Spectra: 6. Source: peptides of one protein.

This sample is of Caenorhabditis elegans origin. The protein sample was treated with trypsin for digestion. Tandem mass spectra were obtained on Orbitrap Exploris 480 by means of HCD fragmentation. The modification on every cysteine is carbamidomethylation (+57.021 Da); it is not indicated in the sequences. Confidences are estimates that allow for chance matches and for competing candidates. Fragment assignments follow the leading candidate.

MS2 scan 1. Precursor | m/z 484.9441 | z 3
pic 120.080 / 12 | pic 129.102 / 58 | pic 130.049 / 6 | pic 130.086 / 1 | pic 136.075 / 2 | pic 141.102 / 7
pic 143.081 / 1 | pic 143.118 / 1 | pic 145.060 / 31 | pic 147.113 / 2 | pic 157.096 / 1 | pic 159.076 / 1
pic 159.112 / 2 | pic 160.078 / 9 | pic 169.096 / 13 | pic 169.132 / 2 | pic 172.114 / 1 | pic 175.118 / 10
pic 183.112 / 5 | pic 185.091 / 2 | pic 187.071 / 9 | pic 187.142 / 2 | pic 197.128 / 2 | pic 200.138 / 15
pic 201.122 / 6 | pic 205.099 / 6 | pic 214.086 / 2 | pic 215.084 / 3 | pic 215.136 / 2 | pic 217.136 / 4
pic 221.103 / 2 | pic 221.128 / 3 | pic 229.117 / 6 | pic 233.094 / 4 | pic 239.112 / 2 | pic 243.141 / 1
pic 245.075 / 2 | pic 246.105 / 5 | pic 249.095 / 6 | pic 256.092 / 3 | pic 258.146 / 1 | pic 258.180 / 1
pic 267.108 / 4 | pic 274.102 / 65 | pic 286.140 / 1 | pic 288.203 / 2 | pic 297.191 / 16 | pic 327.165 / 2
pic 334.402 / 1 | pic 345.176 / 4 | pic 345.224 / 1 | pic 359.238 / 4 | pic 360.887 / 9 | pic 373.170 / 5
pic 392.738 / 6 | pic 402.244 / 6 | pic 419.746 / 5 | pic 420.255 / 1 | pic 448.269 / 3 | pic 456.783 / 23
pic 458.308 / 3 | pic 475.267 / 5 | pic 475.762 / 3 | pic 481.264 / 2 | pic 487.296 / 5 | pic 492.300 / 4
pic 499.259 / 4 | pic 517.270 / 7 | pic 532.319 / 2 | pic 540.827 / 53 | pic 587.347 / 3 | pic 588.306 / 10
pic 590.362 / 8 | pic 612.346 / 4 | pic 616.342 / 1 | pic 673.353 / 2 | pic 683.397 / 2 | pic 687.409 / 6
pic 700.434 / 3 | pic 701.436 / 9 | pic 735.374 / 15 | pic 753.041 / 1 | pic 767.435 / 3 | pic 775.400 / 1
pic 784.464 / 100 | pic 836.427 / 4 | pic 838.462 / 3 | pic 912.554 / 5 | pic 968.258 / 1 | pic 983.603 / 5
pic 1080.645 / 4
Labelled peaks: 175.118 is y1 +R, 288.203 is y2 +I, 359.238 is y3 +A, 487.296 is y4 +Q, 687.409 is y6 +SL, 784.464 is y7 +P, 392.738 is y7++, 912.554 is y8 +K, 456.783 is y8++, 983.603 is y9 +A, 492.300 is y9++, 1080.645 is y10 +P, 540.827 is y10++, 590.362 is y11++ +V, 683.397 is y13++ +GE, 145.060 is b2 +SG, 274.102 is b3 +E, 373.170 is b4 +V, 767.435 is y7-NH3, 448.269 is y8-NH3++, 532.319 is y10-NH3++, 256.092 is b3-H2O, 246.105 is a3, 345.176 is a4, 141.102 is int(PA-CO), 157.096 is int(PS-CO), 159.076 is int(GE-CO), 169.096 is int(PA), 169.132 is int(VP-CO), 183.112 is int(SL-H2O), 185.091 is int(PS), 187.071 is int(GE), 197.128 is int(VP), 200.138 is int(AK), 201.122 is int(SL), 229.117 is int(EV), 286.140 is int(GEV), 297.191 is int(PAK)
Proposed peptide: SGEVPAKPSLQAIR
Assignment confidence: very strong, 99%

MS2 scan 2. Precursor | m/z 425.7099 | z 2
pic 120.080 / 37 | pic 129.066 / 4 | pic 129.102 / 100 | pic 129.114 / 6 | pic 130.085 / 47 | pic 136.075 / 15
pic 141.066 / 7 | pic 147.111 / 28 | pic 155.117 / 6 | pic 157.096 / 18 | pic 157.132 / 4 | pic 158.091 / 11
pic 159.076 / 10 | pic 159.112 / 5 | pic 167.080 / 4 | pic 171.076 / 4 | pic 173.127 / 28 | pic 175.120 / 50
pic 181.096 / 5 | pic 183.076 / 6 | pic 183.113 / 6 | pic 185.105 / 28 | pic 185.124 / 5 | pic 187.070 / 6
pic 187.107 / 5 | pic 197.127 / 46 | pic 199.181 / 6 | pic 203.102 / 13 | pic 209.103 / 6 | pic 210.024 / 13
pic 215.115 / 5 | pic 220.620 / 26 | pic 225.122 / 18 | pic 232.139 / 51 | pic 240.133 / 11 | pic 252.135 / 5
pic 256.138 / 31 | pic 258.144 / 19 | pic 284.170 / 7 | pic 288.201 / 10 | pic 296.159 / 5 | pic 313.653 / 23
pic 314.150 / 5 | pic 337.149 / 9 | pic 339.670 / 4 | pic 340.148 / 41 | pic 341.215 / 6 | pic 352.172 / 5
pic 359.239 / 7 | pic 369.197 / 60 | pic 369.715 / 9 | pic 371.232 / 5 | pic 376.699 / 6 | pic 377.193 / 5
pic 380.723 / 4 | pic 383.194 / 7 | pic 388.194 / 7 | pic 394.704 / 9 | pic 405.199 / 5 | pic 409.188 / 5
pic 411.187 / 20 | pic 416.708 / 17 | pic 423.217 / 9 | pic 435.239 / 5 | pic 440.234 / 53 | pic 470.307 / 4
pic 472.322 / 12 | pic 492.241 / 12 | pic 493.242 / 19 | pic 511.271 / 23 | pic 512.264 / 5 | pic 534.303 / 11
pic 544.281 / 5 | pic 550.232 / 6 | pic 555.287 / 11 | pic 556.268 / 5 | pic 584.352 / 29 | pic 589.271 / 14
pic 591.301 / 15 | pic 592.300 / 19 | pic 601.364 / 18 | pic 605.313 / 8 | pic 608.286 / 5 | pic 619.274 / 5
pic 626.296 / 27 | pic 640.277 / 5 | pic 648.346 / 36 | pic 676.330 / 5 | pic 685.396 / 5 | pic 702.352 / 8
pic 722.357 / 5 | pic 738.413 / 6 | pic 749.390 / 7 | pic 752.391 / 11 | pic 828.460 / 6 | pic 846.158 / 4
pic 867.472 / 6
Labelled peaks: 175.120 is y1 +R, 232.139 is y2 +G, 369.197 is y3 +H, 440.234 is y4 +A, 220.620 is y4++, 511.271 is y5 +A, 256.138 is y5++, 626.296 is y6 +D, 313.653 is y6++, 225.122 is b2 +[-17.0265]-QL, 340.148 is b3 +D, 411.187 is b4 +A, 619.274 is b6 +AH, 158.091 is y1-NH3, 215.115 is y2-NH3, 352.172 is y3-NH3, 608.286 is y6-H2O, 722.357 is y7-NH3, 197.127 is a2, 416.708 is prec-H2O++, 129.114 is imm(R)
Proposed peptide: [-17.0265]-QLDAAHGR
Assignment confidence: very strong, 99%

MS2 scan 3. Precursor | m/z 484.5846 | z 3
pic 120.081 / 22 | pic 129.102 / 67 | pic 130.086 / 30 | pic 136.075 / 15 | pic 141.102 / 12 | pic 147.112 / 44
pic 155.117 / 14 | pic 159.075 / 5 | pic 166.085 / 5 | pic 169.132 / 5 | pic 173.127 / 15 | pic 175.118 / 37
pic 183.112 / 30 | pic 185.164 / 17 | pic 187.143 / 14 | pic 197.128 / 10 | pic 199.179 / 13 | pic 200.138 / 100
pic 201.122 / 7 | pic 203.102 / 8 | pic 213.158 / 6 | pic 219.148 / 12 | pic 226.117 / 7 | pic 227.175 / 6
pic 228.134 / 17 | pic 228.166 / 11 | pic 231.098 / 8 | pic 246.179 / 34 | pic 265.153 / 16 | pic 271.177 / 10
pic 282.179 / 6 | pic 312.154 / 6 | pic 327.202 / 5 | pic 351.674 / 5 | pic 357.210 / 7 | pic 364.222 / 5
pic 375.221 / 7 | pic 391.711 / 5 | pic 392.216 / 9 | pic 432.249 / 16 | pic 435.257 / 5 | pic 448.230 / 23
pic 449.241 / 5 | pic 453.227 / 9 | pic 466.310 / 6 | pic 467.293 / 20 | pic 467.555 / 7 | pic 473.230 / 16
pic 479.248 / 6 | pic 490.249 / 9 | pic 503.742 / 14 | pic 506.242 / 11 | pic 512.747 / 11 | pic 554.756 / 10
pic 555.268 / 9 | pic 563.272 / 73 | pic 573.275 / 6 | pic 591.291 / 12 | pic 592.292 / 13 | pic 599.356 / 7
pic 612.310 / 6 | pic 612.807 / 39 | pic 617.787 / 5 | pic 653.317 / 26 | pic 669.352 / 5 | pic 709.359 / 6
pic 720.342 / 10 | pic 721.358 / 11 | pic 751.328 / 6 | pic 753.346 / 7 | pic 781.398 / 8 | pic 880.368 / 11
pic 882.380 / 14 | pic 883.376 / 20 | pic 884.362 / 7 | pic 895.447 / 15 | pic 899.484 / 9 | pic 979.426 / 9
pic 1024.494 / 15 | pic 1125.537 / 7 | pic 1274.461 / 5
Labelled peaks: 147.112 is y1 +K, 246.179 is y2 +V, 375.221 is y3 +E, 490.249 is y4 +D, 653.317 is y5 +Y, 781.398 is y6 +K, 895.447 is y7 +N, 448.230 is y7++, 1024.494 is y8 +E, 512.747 is y8++, 1125.537 is y9 +T, 563.272 is y9++, 612.807 is y10++ +V, 669.352 is y11++ +L, 228.134 is b2 +NL, 327.202 is b3 +V, 129.102 is y1-H2O, 130.086 is y1-NH3, 357.210 is y3-H2O, 473.230 is y4-NH3, 503.742 is y8-H2O++, 554.756 is y9-NH3++, 391.711 is b7-NH3++, 200.138 is a2, 173.127 is int(VT-CO), 183.112 is int(VT-H2O), 185.164 is int(LV-CO), 201.122 is int(VT), 203.102 is int(TE-CO), 213.158 is int(LV), 231.098 is int(TE), 136.075 is imm(Y)
Proposed peptide: NLVTENKYDEVK
Assignment confidence: very strong, 99%

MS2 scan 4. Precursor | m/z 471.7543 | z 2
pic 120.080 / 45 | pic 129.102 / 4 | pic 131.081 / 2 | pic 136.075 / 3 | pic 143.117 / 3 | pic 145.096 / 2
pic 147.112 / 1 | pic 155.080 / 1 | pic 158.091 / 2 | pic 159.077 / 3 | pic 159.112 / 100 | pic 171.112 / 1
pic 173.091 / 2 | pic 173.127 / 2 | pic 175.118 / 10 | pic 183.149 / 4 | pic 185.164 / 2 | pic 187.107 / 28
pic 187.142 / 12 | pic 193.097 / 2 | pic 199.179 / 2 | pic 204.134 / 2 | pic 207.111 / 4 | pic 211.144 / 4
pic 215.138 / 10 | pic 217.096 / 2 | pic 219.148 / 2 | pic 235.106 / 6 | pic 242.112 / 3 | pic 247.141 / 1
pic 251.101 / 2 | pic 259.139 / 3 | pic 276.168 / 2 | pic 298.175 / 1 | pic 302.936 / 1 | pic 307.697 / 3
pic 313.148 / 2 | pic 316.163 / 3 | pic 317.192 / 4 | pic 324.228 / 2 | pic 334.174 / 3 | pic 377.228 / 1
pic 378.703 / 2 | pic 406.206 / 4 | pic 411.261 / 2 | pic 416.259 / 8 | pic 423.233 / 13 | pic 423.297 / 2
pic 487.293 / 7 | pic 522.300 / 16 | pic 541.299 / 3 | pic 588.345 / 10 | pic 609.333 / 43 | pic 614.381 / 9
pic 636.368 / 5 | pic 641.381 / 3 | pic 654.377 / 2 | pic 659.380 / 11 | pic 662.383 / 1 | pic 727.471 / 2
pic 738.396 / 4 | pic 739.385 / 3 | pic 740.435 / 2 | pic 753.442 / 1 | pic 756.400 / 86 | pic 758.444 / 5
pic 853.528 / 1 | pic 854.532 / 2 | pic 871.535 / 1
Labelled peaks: 175.118 is y1 +R, 276.168 is y2 +T, 423.233 is y3 +F, 522.300 is y4 +V, 609.333 is y5 +S, 756.400 is y6 +F, 378.703 is y6++, 187.107 is b2 +SV, 334.174 is b3 +F, 158.091 is y1-NH3, 259.139 is y2-NH3, 406.206 is y3-NH3, 738.396 is y6-H2O, 316.163 is b3-H2O, 159.112 is a2, 207.111 is int(FS-CO), 217.096 is int(FS-H2O), 219.148 is int(VF-CO), 235.106 is int(FS), 247.141 is int(VF), 120.080 is imm(F)
Proposed peptide: SVFSVFTR
Assignment confidence: very strong, 99%

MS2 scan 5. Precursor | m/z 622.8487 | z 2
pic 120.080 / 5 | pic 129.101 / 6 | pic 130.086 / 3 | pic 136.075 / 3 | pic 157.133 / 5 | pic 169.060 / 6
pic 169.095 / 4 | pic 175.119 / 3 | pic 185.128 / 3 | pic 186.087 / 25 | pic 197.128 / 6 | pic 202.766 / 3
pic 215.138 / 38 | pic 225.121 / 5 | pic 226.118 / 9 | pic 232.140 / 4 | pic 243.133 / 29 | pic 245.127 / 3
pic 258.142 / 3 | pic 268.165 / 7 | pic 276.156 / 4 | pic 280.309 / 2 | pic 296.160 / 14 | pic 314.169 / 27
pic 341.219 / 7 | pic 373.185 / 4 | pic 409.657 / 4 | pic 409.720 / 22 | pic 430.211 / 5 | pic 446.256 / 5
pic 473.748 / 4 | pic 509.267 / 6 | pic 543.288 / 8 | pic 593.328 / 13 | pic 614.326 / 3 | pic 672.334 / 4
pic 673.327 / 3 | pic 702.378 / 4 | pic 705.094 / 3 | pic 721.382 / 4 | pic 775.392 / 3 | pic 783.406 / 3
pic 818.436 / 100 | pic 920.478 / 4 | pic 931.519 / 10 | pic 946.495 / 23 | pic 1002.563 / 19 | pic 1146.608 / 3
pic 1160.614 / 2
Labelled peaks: 276.156 is y2 +EK, 446.256 is y4 +GI, 593.328 is y5 +F, 721.382 is y6 +Q, 818.436 is y7 +P, 409.720 is y7++, 931.519 is y8 +L, 1002.563 is y9 +A, 243.133 is b2 +EL, 314.169 is b3 +A, 129.101 is y1-H2O, 130.086 is y1-NH3, 258.142 is y2-H2O, 225.121 is b2-H2O, 296.160 is b3-H2O, 215.138 is a2, 614.326 is prec-NH3++, 157.133 is int(LA-CO), 185.128 is int(LA), 226.118 is int(PQ), 373.185 is int(PQF), 543.288 is int(PQFGI), 672.334 is int(PQFGIE), 120.080 is imm(F)
Proposed peptide: ELALPQFGIEK
Assignment confidence: very strong, 99%

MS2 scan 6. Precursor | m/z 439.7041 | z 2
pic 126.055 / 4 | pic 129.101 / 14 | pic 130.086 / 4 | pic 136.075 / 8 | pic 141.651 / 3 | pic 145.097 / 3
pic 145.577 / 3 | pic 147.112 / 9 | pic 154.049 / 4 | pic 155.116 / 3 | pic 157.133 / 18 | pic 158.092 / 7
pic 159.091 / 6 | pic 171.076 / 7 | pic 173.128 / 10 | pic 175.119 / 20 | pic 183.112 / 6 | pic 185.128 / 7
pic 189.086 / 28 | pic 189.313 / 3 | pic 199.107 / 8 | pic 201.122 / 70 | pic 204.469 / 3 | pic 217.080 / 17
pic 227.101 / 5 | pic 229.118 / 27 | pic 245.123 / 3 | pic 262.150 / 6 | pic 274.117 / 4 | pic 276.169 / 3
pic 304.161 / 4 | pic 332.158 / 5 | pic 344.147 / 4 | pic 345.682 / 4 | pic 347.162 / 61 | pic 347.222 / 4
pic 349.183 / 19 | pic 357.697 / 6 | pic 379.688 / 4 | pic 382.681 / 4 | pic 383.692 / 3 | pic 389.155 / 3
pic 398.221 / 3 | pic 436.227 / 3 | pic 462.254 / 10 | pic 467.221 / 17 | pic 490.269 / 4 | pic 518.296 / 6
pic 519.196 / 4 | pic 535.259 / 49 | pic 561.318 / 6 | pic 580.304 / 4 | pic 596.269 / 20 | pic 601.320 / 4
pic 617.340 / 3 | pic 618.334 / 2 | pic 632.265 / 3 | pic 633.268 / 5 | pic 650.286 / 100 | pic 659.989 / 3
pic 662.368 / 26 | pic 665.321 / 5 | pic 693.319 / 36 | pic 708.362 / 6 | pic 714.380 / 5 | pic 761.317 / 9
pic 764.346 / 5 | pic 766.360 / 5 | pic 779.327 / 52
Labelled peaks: 175.119 is y1 +R, 262.150 is y2 +S, 349.183 is y3 +S, 535.259 is y4 +W, 650.286 is y5 +D, 779.327 is y6 +E, 229.118 is b2 +VE, 344.147 is b3 +D, 158.092 is y1-NH3, 245.123 is y2-NH3, 332.158 is y3-NH3, 633.268 is y5-NH3, 761.317 is y6-H2O, 201.122 is a2, 274.117 is int(WS), 159.091 is imm(W)
Proposed peptide: VEDWSSR
Assignment confidence: very strong, 99%

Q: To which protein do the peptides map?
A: Hepatocyte growth factor-regulated tyrosine kinase substrate (hgrs-1, Q17796).

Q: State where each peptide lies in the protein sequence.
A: SGEVPAKPSLQAIR (34-47), NLVTENKYDEVK (91-102), SVFSVFTR (168-175), ELALPQFGIEK (194-204), QLDAAHGR (230-237), VEDWSSR (333-339).

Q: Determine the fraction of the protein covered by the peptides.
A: Coverage 8% (60/729 residues).